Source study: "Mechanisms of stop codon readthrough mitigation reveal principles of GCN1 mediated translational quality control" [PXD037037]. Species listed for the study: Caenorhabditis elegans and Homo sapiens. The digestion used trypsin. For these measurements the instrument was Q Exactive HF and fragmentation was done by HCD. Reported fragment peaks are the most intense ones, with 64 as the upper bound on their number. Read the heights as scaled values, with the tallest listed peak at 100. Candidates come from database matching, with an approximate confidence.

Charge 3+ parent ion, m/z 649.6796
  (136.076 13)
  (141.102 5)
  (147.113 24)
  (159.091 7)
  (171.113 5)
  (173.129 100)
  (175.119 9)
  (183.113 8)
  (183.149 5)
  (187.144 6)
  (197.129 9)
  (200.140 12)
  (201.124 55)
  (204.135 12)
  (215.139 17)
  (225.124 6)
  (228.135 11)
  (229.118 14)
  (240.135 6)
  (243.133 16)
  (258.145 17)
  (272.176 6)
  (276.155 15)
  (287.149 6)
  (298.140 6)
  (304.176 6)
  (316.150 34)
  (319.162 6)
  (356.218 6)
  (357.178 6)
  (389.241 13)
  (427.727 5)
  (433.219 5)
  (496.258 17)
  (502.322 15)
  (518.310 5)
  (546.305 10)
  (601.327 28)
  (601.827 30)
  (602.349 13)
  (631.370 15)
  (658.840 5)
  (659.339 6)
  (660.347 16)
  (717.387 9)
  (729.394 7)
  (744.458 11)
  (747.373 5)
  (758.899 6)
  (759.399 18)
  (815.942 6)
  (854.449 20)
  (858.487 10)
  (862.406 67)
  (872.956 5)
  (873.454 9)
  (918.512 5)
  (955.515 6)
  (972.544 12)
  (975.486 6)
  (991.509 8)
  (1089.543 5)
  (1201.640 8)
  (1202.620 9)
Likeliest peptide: FRELNSDLNNLELLEK
Chance of being right: 99%
Alternative assignments: -
PTMs: none; Monoisotopic mass: 1946.0109 Da; Intensity explained: 38%; Backbone bonds with an ion: 14 of 15; Source protein: Histidine--tRNA ligase (hars-1, P34183); Organism: Caenorhabditis elegans; Neutral mass: 1946.017 Da
Peak assignments:
| m/z | ion |
|---|---|
| 147.113 | y1 |
| 276.155 | y2 |
| 389.241 | y3 |
| 502.322 | y4 |
| 631.370 | y5 |
| 744.458 | y6 |
| 858.487 | y7 |
| 972.544 | y8 |
| 304.176 | b2 |
| 433.219 | b3 |
| 546.305 | b4 |
| 660.347 | b5 |
| 747.373 | b6 |
| 862.406 | b7 |
| 975.486 | b8 |
| 1089.543 | b9 |
| 658.840 | b11++ |
| 258.145 | y2-H2O |
| 955.515 | y8-NH3 |
| 287.149 | b2-NH3 |
| 518.310 | a4 |
| 298.140 | internal SDL-H2O |
| 316.150 | internal SDL |
| 356.218 | internal LEL |
| 357.178 | internal ELN |
| 659.339 | b11++ iso1 |